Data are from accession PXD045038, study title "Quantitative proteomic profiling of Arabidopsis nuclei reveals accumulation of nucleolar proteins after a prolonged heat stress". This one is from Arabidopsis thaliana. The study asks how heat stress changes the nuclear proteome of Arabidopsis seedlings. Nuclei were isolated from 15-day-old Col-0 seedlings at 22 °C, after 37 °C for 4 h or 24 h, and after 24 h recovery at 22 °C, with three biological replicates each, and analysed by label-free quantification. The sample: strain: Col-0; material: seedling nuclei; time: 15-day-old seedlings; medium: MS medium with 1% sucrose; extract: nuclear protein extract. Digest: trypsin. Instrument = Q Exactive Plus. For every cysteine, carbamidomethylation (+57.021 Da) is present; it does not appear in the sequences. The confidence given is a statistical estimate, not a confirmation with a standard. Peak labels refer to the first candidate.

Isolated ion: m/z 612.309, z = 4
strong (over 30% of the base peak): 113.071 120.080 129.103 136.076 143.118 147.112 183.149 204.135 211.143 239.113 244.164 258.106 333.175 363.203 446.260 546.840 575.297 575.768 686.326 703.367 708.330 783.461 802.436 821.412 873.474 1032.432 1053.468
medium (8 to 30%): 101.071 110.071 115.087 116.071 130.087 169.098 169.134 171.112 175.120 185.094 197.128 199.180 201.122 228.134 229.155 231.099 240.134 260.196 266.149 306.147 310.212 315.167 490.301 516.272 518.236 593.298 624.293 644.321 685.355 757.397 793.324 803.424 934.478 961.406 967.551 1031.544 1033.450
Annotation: 110.071 -> imm(H), 129.103 -> y1-H2O, 130.087 -> y1-NH3, 136.076 -> imm(Y), 147.112 -> y1, 239.113 -> b2, 260.196 -> y2, 266.149 -> int PPA, 363.203 -> int PPPA, 446.260 -> y4, 516.272 -> y9 2+, 518.236 -> b9-H2O 2+, 575.297 -> y5-H2O, 575.768 -> b10 2+, 593.298 -> y5, 624.293 -> b11 2+, 644.321 -> y6-CH4SO, 708.330 -> y6, 821.412 -> y7, 934.478 -> y8, 1031.544 -> y9, 1053.468 -> b9
Peptide: THHGKDYVDPPPAPLLDM(+15.99)GELK, probability 0.99
Mods: oxidation on M18
Monoisotopic mass: 2445.1998 Da
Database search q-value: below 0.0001
Source protein: Aquaporin PIP2-7 (PIP2-7, P93004)
Taxon: Arabidopsis thaliana
Neutral mass: 2445.207 Da
Order not fixed by the main ion series: T1-H2, H3-D9, P12-A13, G19-E20